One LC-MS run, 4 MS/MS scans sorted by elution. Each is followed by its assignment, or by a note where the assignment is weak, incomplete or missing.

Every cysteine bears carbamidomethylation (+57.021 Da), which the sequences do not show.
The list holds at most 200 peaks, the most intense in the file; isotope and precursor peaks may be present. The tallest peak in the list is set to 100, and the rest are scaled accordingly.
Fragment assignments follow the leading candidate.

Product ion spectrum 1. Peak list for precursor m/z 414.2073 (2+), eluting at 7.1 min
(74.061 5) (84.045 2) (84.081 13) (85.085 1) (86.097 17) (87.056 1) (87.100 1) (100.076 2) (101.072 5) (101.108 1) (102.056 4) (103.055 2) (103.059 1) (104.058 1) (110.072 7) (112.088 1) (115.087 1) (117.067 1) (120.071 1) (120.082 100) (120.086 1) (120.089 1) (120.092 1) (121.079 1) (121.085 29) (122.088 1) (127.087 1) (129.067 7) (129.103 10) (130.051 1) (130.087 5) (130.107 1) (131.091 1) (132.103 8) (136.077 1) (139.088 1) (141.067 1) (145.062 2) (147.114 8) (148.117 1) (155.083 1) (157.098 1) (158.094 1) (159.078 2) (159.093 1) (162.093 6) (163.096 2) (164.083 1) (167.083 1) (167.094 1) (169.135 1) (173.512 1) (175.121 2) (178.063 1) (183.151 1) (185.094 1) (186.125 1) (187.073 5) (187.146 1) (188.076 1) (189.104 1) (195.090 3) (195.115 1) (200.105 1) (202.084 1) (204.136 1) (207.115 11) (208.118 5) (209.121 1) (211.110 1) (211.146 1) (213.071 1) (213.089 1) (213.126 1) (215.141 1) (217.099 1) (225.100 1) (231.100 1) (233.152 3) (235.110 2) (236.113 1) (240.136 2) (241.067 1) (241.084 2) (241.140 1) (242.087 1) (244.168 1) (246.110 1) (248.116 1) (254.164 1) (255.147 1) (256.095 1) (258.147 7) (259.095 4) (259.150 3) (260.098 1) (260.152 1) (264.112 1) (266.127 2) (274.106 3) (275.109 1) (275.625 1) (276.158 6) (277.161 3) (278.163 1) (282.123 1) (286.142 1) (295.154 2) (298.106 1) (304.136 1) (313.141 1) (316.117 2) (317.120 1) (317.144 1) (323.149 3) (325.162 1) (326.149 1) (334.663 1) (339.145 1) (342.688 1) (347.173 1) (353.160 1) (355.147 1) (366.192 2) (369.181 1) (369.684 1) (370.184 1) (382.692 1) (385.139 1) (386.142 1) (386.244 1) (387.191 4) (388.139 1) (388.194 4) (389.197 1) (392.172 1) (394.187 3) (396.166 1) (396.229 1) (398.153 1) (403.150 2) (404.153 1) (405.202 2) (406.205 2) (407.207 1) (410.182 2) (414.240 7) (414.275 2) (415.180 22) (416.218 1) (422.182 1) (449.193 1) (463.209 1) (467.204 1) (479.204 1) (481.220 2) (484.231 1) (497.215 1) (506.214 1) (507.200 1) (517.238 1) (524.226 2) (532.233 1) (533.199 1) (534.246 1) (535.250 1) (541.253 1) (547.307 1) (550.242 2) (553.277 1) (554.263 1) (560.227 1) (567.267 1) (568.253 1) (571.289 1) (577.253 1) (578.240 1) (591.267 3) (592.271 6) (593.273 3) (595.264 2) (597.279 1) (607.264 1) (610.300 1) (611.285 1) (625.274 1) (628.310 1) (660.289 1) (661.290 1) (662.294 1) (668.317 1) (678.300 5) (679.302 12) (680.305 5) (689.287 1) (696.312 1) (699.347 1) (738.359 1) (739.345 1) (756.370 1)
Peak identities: 132.103 y1; 233.152 y2; 571.289 y5; 628.310 y6; 699.347 y7; 756.370 y8; 129.067 b2; 200.105 b3; 394.187 b5; 481.220 b6; 595.264 b7; 696.312 b8; 215.141 y2-H2O; 416.218 y4-H2O; 553.277 y5-H2O; 554.263 y5-NH3; 610.300 y6-H2O; 611.285 y6-NH3; 738.359 y8-H2O; 739.345 y8-NH3; 369.684 y8-H2O++; 463.209 b6-H2O; 577.253 b7-H2O; 578.240 b7-NH3; 678.300 b8-H2O; 101.072 a2; 366.192 a5; 567.267 a7; 668.317 a8; 405.202 precursor-H2O++; 74.061 immonium T; 86.097 immonium L/I; 87.056 immonium N; 110.072 immonium H; 87.100 immonium L/I isotope
Best match: AGAGHSNTL - more likely than not

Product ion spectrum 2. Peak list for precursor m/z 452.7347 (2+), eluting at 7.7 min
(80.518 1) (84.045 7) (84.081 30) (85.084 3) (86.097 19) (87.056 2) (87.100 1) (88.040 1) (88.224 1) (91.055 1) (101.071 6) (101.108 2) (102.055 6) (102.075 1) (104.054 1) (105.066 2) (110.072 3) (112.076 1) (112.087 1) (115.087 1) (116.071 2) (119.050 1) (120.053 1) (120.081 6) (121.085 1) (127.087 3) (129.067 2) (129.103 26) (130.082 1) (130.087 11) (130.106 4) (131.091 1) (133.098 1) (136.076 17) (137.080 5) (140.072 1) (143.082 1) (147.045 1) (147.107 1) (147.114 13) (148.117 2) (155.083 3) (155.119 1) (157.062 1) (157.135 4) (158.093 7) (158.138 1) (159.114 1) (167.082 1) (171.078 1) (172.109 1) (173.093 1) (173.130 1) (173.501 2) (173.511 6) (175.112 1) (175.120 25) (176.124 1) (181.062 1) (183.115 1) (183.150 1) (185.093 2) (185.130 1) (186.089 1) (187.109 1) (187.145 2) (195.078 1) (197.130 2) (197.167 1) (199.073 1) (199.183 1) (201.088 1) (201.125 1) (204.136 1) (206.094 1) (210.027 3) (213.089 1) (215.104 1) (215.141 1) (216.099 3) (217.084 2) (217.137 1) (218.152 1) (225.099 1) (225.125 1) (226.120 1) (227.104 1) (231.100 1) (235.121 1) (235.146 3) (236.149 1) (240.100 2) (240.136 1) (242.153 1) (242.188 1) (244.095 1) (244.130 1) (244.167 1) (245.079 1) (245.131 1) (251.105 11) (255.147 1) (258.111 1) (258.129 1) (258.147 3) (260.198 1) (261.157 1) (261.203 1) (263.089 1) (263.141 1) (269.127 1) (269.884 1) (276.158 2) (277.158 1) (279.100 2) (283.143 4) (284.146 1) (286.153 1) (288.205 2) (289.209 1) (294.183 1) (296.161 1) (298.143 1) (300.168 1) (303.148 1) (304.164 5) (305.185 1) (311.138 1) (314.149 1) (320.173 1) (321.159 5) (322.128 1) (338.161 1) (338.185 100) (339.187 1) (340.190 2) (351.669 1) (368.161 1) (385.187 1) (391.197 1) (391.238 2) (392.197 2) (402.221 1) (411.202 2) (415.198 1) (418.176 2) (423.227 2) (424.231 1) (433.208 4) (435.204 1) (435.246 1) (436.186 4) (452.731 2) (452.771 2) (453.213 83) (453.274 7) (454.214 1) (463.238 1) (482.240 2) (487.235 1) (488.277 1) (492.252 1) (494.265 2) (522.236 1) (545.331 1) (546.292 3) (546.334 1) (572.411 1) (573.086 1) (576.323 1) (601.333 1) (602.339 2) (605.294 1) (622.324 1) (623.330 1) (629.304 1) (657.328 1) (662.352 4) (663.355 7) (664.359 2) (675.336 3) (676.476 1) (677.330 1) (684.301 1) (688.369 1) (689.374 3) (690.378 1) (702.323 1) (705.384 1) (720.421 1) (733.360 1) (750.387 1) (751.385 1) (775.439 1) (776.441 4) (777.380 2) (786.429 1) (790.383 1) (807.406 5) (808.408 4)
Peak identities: 147.114 y1; 276.158 y2; 423.227 y3; 494.265 y4; 622.324 y5; 750.387 y6; 807.406 y7; 155.083 b2; 283.143 b3; 411.202 b4; 482.240 b5; 629.304 b6; 129.103 y1-H2O; 130.087 y1-NH3; 258.147 y2-H2O; 605.294 y5-NH3; 733.360 y6-NH3; 790.383 y7-NH3; 127.087 a2; 255.147 a3; 452.731 precursor++; 84.045 immonium E-H2O; 84.081 immonium K-NH3; 101.071 immonium Q; 101.108 immonium K; 102.055 immonium E; 120.081 immonium F; 85.084 immonium K-NH3 isotope; 102.075 immonium Q isotope; 121.085 immonium F isotope; 130.106 y1-H2O isotope; 131.091 y1-NH3 isotope; 148.117 y1 isotope; 277.158 y2 isotope; 284.146 b3 isotope; 424.231 y3 isotope; 623.330 y5 isotope; 808.408 y7 isotope
Best match: PGQQAFEK - highly likely
Explained intensity: 25% | Species: Saccharomyces cerevisiae

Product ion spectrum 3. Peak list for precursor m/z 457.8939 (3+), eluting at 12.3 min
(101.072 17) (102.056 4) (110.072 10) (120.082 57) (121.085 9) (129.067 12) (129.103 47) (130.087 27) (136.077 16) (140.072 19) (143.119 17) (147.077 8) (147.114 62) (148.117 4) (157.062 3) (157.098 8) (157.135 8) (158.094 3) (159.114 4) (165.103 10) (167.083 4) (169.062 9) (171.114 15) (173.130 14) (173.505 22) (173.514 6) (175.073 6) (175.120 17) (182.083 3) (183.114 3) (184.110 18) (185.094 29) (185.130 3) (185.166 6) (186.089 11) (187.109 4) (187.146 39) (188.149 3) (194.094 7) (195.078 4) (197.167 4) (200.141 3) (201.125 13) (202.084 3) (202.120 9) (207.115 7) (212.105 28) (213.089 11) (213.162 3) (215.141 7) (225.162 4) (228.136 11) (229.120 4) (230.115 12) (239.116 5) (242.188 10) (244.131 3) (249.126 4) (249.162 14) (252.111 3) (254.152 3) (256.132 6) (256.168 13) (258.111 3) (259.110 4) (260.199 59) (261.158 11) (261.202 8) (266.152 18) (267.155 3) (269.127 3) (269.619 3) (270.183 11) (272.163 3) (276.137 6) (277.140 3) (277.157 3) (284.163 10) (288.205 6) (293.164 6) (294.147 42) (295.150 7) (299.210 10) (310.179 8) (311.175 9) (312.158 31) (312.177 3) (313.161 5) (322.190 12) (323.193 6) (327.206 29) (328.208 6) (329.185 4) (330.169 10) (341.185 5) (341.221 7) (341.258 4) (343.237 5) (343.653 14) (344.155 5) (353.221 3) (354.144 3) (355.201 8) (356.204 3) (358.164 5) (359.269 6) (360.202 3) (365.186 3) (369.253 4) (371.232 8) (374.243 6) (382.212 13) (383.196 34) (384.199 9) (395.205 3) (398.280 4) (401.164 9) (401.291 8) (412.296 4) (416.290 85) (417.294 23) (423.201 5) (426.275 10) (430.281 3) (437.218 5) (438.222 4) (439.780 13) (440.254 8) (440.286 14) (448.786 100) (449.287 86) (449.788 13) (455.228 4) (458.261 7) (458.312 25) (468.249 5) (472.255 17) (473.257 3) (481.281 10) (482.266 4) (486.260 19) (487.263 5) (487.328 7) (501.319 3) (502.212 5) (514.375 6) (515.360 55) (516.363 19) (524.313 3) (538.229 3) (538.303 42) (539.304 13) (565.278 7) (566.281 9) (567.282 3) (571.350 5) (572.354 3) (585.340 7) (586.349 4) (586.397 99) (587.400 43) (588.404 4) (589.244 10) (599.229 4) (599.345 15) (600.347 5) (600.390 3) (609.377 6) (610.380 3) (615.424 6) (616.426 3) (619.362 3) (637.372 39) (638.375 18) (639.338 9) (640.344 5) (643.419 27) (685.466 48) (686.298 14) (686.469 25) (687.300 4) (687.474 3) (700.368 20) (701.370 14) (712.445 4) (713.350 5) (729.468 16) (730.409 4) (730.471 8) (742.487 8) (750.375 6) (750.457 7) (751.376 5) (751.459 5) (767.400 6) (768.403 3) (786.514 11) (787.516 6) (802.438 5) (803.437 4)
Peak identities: 401.164 y3; 502.212 y4; 589.244 y5; 686.298 y6; 343.653 y6++; 242.188 b2; 371.232 b3; 486.260 b4; 599.345 b5; 225.162 b2-NH3; 353.221 b3-H2O; 468.249 b4-H2O; 343.237 a3; 458.261 a4; 571.350 a5; 102.056 immonium E; 110.072 immonium H; 344.155 y6++ isotope; 487.263 b4 isotope; 572.354 a5 isotope; 600.347 b5 isotope; 687.300 y6 isotope
Best match: KLEDLSPSTHNM - highly likely
Explained intensity: 7% | Species: Saccharomyces cerevisiae

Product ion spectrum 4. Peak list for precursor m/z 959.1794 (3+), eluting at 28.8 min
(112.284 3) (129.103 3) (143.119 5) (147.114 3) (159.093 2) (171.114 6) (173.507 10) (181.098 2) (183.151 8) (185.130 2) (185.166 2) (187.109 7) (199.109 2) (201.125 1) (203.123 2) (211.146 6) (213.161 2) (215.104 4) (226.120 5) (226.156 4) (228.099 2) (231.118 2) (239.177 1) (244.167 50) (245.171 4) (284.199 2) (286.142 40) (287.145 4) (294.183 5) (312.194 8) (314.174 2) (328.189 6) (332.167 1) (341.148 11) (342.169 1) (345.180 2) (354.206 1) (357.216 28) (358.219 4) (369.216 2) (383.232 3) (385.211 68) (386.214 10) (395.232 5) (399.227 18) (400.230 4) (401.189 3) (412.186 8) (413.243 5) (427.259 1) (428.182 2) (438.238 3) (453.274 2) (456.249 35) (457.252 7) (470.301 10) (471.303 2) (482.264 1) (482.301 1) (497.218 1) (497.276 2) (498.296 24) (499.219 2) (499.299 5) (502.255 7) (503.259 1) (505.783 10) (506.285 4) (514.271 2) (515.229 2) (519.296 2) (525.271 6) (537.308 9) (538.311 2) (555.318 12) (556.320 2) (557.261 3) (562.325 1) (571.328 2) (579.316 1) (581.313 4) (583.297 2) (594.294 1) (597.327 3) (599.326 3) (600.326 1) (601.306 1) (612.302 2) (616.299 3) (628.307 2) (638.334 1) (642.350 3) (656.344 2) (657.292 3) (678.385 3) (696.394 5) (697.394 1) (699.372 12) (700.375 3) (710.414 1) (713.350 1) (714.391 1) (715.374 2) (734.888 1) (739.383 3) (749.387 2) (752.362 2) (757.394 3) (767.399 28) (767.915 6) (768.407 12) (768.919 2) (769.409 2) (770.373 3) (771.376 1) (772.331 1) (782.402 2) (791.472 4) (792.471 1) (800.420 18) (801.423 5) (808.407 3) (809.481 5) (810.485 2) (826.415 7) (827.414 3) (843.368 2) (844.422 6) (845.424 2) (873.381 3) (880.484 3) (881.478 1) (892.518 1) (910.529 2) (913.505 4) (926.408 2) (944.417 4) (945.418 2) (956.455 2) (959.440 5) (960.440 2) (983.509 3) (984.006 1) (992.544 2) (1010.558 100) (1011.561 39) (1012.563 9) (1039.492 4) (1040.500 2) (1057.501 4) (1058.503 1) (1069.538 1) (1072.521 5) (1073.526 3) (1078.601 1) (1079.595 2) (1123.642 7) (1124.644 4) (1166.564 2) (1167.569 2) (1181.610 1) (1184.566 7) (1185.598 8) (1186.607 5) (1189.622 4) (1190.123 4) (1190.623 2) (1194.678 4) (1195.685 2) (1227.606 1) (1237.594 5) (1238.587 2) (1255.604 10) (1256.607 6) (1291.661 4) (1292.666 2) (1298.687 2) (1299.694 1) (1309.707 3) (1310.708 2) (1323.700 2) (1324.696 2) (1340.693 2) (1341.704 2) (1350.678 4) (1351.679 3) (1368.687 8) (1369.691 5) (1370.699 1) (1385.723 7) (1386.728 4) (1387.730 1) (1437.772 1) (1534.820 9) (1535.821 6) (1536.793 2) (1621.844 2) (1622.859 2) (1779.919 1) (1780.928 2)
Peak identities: 147.114 y1; 244.167 y2; 456.249 y4; 555.318 y5; 642.350 y6; 699.372 y7; 800.420 y8; 913.505 y9; 1010.558 y10; 505.783 y10++; 1123.642 y11; 562.325 y11++; 1194.678 y12; 1309.707 y13; 1437.772 y14; 1534.820 y15; 767.915 y15++; 1621.844 y16; 1779.919 y18; 983.509 y19++; 1189.622 y23++; 171.114 b2; 286.142 b3; 385.211 b4; 498.296 b5; 696.394 b7; 809.481 b8; 910.529 b9; 1341.704 b13; 129.103 y1-H2O; 226.156 y2-H2O; 342.169 y3-NH3; 438.238 y4-H2O; 537.308 y5-H2O; 992.544 y10-H2O; 678.385 b7-H2O; 791.472 b8-H2O; 892.518 b9-H2O; 1078.601 b10-H2O; 1323.700 b13-H2O; 143.119 a2; 357.216 a4; 470.301 a5; 181.098 internal-PT-H2O; 183.151 internal-IP-CO; 185.130 internal-AL; 185.166 internal-VI-CO; 187.109 internal-SV; 199.109 internal-PT; 211.146 internal-IP; 213.161 internal-VI; 215.104 internal-VD; 226.120 internal-PQ; 294.183 internal-IPT-H2O; 312.194 internal-IPT; 314.174 internal-VDV; 328.189 internal-DVI; 341.148 internal-PQD; 345.180 internal-TGSV; 369.216 internal-PITG; 412.186 internal-PQDA; 413.243 internal-PTIT; 427.259 internal-VDVI; 428.182 internal-SPQD; 525.271 internal-PQDAL; 599.326 internal-PTITW; 656.344 internal-PTITWG; 159.093 immonium W; 245.171 y2 isotope; 287.145 b3 isotope; 358.219 a4 isotope; 386.214 b4 isotope; 457.252 y4 isotope; 471.303 a5 isotope; 499.299 b5 isotope; 506.285 y10++ isotope; 538.311 y5-H2O isotope; 556.320 y5 isotope; 600.326 internal-PTITW isotope; 697.394 b7 isotope; 700.375 y7 isotope; 792.471 b8-H2O isotope; 801.423 y8 isotope; 810.485 b8 isotope; 984.006 y19++ isotope; 1011.561 y10 isotope; 1012.563 y10 2nd isotope; 1079.595 b10-H2O isotope; 1124.644 y11 isotope; 1190.123 y23++ isotope; 1190.623 y23++ 2nd isotope; 1195.685 y12 isotope; 1310.708 y13 isotope; 1324.696 b13-H2O isotope; 1535.821 y15 isotope; 1622.859 y16 isotope; 1780.928 y18 isotope
Best match: AVDVIPTITWGTSPQDALPITGSVPDPK - almost certain
Explained intensity: 69% | Species: Saccharomyces cerevisiae

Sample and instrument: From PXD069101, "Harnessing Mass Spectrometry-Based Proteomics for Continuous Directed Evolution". The sample was prepared from Saccharomyces cerevisiae. Conditions of this sample: method: nano C18 LC, Orbitrap Fusion DDA, label-free. Protein cleavage by trypsin. Fragment ions were generated by HCD.